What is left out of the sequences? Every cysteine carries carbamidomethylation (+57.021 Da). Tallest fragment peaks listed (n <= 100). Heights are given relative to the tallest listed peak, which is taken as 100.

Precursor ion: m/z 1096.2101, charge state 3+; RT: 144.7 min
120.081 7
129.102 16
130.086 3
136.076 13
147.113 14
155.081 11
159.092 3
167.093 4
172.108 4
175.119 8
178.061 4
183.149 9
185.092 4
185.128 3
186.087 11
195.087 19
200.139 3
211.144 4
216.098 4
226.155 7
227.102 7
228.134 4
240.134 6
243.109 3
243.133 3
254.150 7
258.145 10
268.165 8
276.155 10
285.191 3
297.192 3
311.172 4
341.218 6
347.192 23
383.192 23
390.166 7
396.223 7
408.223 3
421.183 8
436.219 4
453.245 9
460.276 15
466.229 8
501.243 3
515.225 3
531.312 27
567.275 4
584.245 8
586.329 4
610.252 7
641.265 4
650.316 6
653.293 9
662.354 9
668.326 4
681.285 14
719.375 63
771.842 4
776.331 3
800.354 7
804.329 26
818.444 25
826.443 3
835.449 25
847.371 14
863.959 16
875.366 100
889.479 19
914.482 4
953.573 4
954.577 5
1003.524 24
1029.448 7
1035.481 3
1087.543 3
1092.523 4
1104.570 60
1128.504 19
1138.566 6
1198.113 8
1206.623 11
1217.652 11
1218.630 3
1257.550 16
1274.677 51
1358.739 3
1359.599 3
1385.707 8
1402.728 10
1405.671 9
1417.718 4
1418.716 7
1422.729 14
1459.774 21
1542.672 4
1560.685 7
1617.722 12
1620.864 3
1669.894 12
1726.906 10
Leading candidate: GHPEYGYAPGVETTTGPLGQGITNAVGMAIAEK 99%
Mods: none | Error: +3.3 ppm | Intensity explained: 82% | Peptide ends: one end was not made by the enzyme
Fragment ions:
875.366  b8
719.375  y7
1104.570  y11
1274.677  y13
531.312  y5
804.329  b7
835.449  y17²⁺
818.444  y8
1003.524  y10
347.192  y3
383.192  internal PGVE
1128.504  b11
195.087  b2
889.479  y9
129.102  y1-H2O
1257.550  b12
863.959  y18²⁺
460.276  y4
847.371  a8
147.113  y1
681.285  internal PEYGYA
136.076  imm Y
1669.894  y17
1617.722  b16
1217.652  y12
155.081  internal PG
186.087  internal GQ
1206.623  y25²⁺
258.145  y2-H2O
1402.728  y14
276.155  y2
1726.906  y18
183.149  internal PL-CO
662.354  y6
453.245  internal PLGQG
268.165  internal GPL
1385.707  y14-NH3
421.183  b4
1198.113  y25-NH3²⁺
584.245  b5
610.252  internal PEYGY
227.102  internal PE
396.223  internal PLGQ
390.166  internal PEY
1560.685  b15
1029.448  b10
800.354  b16-H2O²⁺
254.150  internal PGV
216.098  internal TN
771.842  b15-H2O²⁺
211.144  internal PL
914.482  y19²⁺
1542.672  b15-H2O
167.093  a2
641.265  b6
228.134  internal AVG
130.086  y1-NH3
1035.481  b21²⁺
515.225  b10²⁺
185.128  internal AI
243.109  internal GQG
776.331  a7
1087.543  y11-NH3
826.443  y17-H2O²⁺

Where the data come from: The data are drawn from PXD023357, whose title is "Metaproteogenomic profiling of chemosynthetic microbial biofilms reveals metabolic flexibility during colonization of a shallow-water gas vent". Conditions of this sample: organism: microbial mat metagenome (Epsilon- and Gammaproteobacteria); material: filamentous microbial biofilm; setting: shallow-water marine gas vent, about 3 m depth; extract: total protein, Laemmli buffer and urea, in-gel trypsin digest; method: label-free nanoLC-MS/MS, C18, Q Exactive HF, data-dependent acquisition. For digestion, trypsin was used.